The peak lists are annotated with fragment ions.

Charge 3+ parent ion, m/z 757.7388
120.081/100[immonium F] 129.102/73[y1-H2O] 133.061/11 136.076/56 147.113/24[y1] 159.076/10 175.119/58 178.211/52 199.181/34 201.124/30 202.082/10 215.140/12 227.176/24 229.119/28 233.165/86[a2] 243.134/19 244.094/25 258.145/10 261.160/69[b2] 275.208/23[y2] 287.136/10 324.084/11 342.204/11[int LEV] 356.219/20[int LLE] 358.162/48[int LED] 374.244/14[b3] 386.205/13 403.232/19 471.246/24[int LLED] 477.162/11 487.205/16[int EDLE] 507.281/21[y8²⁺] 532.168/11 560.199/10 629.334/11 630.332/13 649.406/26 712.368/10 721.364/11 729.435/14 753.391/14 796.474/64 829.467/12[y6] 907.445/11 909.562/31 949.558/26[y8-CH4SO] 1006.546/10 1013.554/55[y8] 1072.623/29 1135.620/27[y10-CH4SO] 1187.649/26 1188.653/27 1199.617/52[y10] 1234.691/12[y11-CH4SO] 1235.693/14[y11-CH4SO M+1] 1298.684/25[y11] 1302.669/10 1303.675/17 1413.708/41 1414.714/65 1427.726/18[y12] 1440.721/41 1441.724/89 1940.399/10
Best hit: FLLLEDLEVGEPSLM[Oxidation]FFKK
How sure: 0.99
PTMs: oxidation on M15
Formula: C108H167N21O30S
Calculated monoisotopic mass: 2270.1908 Da
Precursor error: +1.6 ppm
Explained intensity: 43%
Observed mass: 2270.195 Da

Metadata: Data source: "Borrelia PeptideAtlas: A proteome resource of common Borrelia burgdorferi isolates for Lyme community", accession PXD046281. Sample source (organism): Borreliella burgdorferi. The sample: run type: fraction series; strain: B31-5A4; extract: total proteome, high pH reversed-phase fractionation; fraction: fraction 9.